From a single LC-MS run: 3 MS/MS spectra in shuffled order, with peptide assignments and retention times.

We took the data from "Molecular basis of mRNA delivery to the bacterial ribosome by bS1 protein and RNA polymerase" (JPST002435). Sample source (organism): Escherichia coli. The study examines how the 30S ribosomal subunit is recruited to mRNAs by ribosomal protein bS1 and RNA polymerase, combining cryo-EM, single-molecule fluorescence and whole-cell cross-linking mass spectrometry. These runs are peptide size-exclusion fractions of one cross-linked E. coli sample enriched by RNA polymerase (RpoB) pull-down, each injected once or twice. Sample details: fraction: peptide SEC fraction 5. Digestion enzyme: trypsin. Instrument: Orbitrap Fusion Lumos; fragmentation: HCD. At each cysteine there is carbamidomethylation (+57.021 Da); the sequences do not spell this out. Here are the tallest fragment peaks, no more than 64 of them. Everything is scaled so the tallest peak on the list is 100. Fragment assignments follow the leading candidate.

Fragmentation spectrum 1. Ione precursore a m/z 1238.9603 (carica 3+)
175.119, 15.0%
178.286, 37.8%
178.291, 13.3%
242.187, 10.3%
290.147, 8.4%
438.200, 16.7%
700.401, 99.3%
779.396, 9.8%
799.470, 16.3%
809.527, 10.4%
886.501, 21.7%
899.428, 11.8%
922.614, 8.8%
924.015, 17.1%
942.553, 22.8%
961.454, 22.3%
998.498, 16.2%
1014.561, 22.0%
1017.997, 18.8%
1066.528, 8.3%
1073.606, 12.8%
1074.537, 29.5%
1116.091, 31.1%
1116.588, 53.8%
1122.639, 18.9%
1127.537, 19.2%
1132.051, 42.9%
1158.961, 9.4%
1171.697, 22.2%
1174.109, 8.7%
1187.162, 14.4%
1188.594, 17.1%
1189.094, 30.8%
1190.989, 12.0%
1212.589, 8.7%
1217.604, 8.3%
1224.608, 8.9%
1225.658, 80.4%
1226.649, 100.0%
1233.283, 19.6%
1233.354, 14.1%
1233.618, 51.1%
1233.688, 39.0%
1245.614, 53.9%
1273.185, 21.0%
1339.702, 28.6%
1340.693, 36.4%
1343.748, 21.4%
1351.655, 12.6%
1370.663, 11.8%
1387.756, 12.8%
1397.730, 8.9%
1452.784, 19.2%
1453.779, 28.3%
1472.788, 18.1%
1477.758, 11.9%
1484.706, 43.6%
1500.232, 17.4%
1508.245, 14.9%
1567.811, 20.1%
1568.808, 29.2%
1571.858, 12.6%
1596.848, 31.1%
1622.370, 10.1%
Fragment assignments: {"y1": 175.119, "y2": 290.147, "internal PPQD": 438.200, "y6": 700.401, "y7": 799.470, "y8": 886.501, "b8": 899.428, "b17^2": 961.454, "b9": 998.498, "y9": 1014.561, "b18^2": 1017.997, "b19^2": 1074.537, "y20^2": 1116.091, "y20^2 M+1": 1116.588, "b10": 1127.537, "b20^2": 1132.051, "b21^2": 1188.594, "b21^2 M+1": 1189.094, "y11": 1225.658, "p-NH3^3": 1233.283, "p-NH3^3 M+1": 1233.618, "b22^2": 1245.614, "y12": 1339.702, "b12": 1370.663, "y13": 1452.784, "y13 M+1": 1453.779, "b13": 1484.706, "b27^2": 1508.245, "y14": 1567.811, "y14 M+1": 1568.808}
Sequences that fit:
  GVSFEIEHVEKDNPPQDLIDLNPNQSVPTLVDR, probability 99%
Retention time: 45.0 min

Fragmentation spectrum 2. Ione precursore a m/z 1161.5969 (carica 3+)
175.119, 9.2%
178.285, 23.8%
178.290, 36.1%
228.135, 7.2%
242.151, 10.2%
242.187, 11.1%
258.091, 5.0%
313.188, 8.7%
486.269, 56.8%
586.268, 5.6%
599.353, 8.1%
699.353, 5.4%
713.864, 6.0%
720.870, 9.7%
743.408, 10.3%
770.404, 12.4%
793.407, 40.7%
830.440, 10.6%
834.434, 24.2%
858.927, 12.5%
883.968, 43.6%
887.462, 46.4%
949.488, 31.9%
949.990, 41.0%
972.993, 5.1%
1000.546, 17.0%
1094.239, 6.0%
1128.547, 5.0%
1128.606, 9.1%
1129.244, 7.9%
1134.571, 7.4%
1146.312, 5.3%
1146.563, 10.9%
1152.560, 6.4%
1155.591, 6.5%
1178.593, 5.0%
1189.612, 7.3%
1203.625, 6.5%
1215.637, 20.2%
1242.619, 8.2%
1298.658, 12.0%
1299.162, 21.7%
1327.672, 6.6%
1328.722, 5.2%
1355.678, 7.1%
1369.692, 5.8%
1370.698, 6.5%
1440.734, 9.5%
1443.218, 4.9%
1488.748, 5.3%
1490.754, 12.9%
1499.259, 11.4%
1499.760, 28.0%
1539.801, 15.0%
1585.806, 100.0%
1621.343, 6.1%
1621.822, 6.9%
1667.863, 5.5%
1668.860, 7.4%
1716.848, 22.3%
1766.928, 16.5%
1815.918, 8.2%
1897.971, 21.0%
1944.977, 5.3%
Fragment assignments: {"y1": 175.119, "internal VQ": 228.135, "b2": 242.151, "internal PC": 258.091, "b3": 313.188, "y4": 486.269, "internal PCLSQ": 586.268, "y5": 599.353, "internal PCLSQI": 699.353, "b14^2": 720.870, "y7": 743.408, "b15^2": 770.404, "y15^2": 793.407, "y8": 830.440, "b16^2": 834.434, "y16^2": 858.927, "b17^2": 883.968, "y9": 887.462, "b18^2": 949.488, "b18^2 M+1": 949.990, "y10": 1000.546, "y11": 1128.606, "b21^2": 1134.571, "p-H2O^3": 1155.591, "y12": 1215.637, "b24^2": 1298.658, "b24^2 M+1": 1299.162, "y13": 1328.722, "b13": 1369.692, "b26^2": 1370.698, "b14": 1440.734, "y14": 1488.748, "b29-NH3^2": 1490.754, "b29^2": 1499.259, "b29^2 M+1": 1499.760, "b15": 1539.801, "y15": 1585.806, "b16": 1667.863, "b16 M+1": 1668.860, "y16": 1716.848, "b17": 1766.928, "y17": 1815.918, "b18": 1897.971}
Sequences that fit:
  LQAPLAAHYGAEFAVQVMPCLSQIGSGSLPVDR, probability 99%
Retention time: 64.3 min

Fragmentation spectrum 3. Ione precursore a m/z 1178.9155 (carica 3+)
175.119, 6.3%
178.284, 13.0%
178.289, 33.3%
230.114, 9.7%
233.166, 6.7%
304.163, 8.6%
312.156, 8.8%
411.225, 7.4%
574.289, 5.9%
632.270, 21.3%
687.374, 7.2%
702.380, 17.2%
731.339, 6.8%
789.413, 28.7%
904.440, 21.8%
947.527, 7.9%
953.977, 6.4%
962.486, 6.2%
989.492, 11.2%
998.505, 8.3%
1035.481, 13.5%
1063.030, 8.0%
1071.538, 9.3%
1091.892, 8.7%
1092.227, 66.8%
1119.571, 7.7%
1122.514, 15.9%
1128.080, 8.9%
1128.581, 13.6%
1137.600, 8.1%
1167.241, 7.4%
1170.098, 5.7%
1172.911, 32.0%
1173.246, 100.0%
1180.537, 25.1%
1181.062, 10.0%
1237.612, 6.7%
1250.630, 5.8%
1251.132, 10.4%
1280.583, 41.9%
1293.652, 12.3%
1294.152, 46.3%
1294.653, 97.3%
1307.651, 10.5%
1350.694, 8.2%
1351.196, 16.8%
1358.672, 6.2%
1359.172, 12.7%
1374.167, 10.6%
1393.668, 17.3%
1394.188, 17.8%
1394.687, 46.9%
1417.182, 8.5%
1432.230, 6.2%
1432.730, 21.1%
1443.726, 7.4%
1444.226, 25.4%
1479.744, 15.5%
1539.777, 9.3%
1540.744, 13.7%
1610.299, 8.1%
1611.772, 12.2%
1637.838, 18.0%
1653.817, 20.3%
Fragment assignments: {"y1": 175.119, "b2": 230.114, "y2": 304.163, "b6-NH3": 632.270, "y6": 702.380, "b7-NH3": 731.339, "y7": 789.413, "y8": 904.440, "b18-NH3^2": 953.977, "b18^2": 962.486, "b19-NH3^2": 989.492, "y9": 1035.481, "b20-NH3^2": 1063.030, "b20^2": 1071.538, "b21-NH3^2": 1119.571, "y10": 1122.514, "b21^2": 1128.080, "b21^2 M+1": 1128.581, "b22-NH3^2": 1170.098, "p-H2O^3": 1172.911, "p-NH3^3": 1173.246, "y22^2": 1181.062, "y23^2": 1237.612, "b24^2": 1250.630, "b24^2 M+1": 1251.132, "y12": 1280.583, "y24^2": 1294.152, "y24^2 M+1": 1294.653, "y25^2": 1358.672, "y25^2 M+1": 1359.172, "y13": 1393.668, "y26^2": 1394.188, "y26^2 M+1": 1394.687, "b27^2": 1417.182, "y27^2": 1443.726, "y14": 1540.744, "y15": 1611.772}
Sequences that fit:
  QTSFNAVAELINAGHQEIAFLTGSMDSPTSIER, probability 99%
Retention time: 90.7 min